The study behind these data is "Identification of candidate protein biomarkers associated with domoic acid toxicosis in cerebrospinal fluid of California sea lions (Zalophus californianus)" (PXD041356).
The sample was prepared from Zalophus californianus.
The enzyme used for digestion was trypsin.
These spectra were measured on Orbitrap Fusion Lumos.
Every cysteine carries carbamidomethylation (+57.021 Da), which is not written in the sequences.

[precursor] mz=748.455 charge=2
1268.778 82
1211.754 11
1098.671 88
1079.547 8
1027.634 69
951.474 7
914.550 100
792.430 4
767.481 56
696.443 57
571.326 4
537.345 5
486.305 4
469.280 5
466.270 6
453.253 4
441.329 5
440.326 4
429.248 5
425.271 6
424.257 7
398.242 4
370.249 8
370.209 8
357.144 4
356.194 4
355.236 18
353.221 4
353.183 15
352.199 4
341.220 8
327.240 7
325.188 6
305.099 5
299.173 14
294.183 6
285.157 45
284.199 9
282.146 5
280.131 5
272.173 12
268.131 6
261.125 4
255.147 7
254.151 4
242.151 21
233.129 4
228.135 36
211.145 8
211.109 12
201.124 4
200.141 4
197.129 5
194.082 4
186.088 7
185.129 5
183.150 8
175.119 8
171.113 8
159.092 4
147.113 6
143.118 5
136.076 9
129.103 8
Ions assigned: 914.550 = y8, 1098.671 = y10, 1268.778 = y12, 1027.634 = y9, 696.443 = y6, 767.481 = y7, 285.157 = b3, 228.135 = b2, 242.151 = internal-GLA, 355.236 = internal-GLAL, 299.173 = internal-QGL, 272.173 = y2, 211.109 = b2-NH3, 1211.754 = y11, 370.209 = internal-QGLA, 175.119 = y1, 183.150 = internal-PI-CO, 171.113 = internal-GL, 211.145 = internal-PI, 370.249 = a4, 255.147 = y2-NH3, 186.088 = internal-QG, 268.131 = b3-NH3, 429.248 = internal-LFAP, 143.118 = internal-GL-CO, 469.280 = b5, 185.129 = internal-LA, 398.242 = b4, 486.305 = y4, 200.141 = a2
Call: VQGLALFAPITLPR
Chance of being right: 0.99
Formula: C71H118N18O17; Monoisotopic mass: 1494.8922 Da; Protein's organism: Zalophus californianus; Precursor neutral mass: 1494.895 Da; Order not fixed by the main ion series: V1-Q2, P9-I10, T11-L12